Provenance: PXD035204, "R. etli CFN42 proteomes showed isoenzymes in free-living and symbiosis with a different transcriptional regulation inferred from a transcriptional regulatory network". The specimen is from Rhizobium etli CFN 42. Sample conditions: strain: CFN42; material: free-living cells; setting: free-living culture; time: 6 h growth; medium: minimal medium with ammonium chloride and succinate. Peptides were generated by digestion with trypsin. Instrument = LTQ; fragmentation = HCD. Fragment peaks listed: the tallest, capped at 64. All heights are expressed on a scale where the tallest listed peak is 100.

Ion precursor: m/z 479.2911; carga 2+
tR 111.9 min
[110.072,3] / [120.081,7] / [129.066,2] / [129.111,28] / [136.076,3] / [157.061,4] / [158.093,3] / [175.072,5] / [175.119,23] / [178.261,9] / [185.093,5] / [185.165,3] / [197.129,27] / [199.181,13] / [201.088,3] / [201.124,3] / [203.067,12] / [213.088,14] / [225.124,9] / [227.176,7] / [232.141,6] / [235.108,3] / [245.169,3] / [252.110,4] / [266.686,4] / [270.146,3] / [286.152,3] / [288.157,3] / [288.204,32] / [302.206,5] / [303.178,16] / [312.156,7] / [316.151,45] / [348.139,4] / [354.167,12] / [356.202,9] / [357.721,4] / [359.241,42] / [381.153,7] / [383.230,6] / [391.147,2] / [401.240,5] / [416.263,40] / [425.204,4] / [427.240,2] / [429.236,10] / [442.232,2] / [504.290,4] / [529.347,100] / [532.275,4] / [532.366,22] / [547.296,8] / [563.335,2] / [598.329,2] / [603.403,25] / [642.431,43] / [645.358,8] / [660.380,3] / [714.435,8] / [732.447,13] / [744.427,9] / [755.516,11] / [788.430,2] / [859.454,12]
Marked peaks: 175.119 y1 +R | 232.141 y2 +G | 303.178 y3 +A | 416.263 y4 +L | 529.347 y5 +I | 642.431 y6 +I | 755.516 y7 +L | 203.067 b2 +SD | 316.151 b3 +L | 429.236 b4 +I | 158.093 y1-NH3 | 286.152 y3-NH3 | 175.072 a2 | 288.157 a3 | 401.240 a4 | 129.066 internal AG | 199.181 internal LI-CO | 227.176 internal LI
Likeliest peptide: SDLIILAGR
Estimated confidence: 99%
Theoretical neutral mass: 956.5655 Da | Explained intensity: 47% | Cleavages seen: 7 of 8 | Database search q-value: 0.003 | Observed mass: 956.568 Da | Stretches of unproven order: S1-D2